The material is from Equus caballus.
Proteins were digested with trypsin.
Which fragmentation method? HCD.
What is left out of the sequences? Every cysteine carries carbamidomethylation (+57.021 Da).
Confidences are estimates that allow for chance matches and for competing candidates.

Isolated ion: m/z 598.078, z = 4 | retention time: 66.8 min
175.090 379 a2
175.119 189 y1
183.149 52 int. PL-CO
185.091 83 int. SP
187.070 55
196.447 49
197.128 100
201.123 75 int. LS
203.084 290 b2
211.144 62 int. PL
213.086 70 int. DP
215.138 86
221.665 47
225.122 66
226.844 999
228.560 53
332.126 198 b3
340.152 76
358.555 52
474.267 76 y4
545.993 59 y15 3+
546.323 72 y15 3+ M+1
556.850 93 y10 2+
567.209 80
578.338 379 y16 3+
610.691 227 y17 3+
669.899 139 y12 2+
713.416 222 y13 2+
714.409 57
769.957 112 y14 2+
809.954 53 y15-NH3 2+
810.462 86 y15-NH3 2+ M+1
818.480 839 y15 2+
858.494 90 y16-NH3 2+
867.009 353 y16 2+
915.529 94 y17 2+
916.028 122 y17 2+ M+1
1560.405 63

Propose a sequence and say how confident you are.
{"AMELDPPPLSPELRGLAKEVAR": 0.99}